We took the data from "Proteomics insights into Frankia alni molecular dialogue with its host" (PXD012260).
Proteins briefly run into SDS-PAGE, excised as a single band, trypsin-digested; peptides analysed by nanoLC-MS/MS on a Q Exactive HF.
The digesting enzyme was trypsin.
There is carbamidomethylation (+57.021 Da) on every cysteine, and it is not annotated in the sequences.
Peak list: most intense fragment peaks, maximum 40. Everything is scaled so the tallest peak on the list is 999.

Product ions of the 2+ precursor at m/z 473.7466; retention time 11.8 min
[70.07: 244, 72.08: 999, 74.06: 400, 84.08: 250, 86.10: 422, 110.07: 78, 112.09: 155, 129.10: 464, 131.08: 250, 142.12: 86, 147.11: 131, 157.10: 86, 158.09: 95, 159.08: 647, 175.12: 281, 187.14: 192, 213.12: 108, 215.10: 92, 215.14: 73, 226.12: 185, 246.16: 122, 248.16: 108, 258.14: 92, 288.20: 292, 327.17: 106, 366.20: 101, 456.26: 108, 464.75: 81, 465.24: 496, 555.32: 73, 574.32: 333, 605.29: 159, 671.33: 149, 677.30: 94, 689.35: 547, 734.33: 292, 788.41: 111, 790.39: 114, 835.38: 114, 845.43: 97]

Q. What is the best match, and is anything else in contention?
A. TGVDTPQTK (confident)

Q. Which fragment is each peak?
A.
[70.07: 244 P immonium, 72.08: 999 V immonium, 74.06: 400 a1+, 84.08: 250 K-NH3 immonium, 86.10: 422 ?, 110.07: 78 ?, 112.09: 155 ?, 129.10: 464 y1-H2O+, 131.08: 250 a2+, 142.12: 86 ?, 147.11: 131 y1+, 157.10: 86 GV internal, 158.09: 95 ?, 159.08: 647 b2+, 175.12: 281 ?, 187.14: 192 ?, 213.12: 108 ?, 215.10: 92 VD internal, 215.14: 73 ?, 226.12: 185 PQ internal, 246.16: 122 ?, 248.16: 108 y2+, 258.14: 92 b3+, 288.20: 292 ?, 327.17: 106 TPQ internal, 366.20: 101 ?, 456.26: 108 ?, 464.75: 81 p-H2O++, 465.24: 496 p-NH3++, 555.32: 73 ?, 574.32: 333 y5+, 605.29: 159 ?, 671.33: 149 y6-H2O+, 677.30: 94 ?, 689.35: 547 y6+, 734.33: 292 ?, 788.41: 111 y7+, 790.39: 114 ?, 835.38: 114 ?, 845.43: 97 y8+]

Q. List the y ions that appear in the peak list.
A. y1, y2, y5, y6, y7 and y8.

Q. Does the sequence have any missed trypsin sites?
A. Missed sites: 0.